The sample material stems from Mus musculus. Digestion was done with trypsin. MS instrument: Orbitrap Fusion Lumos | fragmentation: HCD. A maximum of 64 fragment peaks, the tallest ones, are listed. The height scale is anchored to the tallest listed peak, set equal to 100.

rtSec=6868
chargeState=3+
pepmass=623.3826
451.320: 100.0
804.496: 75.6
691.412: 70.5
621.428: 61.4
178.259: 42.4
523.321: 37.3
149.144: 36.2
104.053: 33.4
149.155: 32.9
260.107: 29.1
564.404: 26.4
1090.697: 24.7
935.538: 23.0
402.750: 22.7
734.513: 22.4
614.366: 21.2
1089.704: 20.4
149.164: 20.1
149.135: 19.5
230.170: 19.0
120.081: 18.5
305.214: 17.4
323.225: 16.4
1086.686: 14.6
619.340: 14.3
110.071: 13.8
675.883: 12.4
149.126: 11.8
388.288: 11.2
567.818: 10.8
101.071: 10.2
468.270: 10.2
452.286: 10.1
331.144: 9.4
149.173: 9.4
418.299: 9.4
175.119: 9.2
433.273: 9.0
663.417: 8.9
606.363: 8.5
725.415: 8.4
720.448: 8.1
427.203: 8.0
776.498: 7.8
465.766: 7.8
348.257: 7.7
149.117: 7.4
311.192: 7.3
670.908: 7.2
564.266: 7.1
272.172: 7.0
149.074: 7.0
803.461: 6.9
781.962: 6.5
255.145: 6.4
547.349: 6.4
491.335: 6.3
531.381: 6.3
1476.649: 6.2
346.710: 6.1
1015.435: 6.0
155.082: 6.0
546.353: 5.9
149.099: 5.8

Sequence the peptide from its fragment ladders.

The precursor appears at m/z 623.3826 with charge 3+; its neutral mass is 1867.126 Da.

The y ions, taken from the C-terminus, build up from water plus a proton (19.018):
y1 451.320: +432.302 = K(+304.21)
y2 564.404: +113.084 = L/I
y3 621.428: +57.024 = G
y4 734.513: +113.085 = L/I
How far from the last y ion to MH+? 1133.62 = unidentified residues

From a start of one proton (1.007), the b ions read from the N-terminal end:
b1 452.286: +451.279 = F with the terminal +304.21
b2 523.321: +71.035 = A
b4 691.412: +168.091 = a gap, perhaps A + P
b5 804.496: +113.084 = L/I
b6 935.538: +131.042 = M

Between the cleavages of b 935.538 and y 734.513, by the precursor mass: 199.09 = a gap, perhaps A + Q

From these steps alone: (tmtpro)-FA(168.091 Da)LM(199.09 Da)LGLK(tmtpro). L = Leu or Ile.

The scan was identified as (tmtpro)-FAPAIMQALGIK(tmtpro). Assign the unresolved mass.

168.091 Da is PA, whose residues add up to 168.090.
199.09 Da is QA, whose residues add up to 199.096.
The whole peptide comes to 1867.125 Da, against 1867.126 measured.

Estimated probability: 0.99
Peak labels:
101.071: immonium Q
104.053: immonium M
120.081: immonium F
260.107: internal MQ
305.214: cleaved tag
331.144: internal MQA
451.320: y1
452.286: b1
523.321: b2
564.404: y2
621.428: y3
663.417: a4
691.412: b4
734.513: y4
776.498: a5
804.496: b5
935.538: b6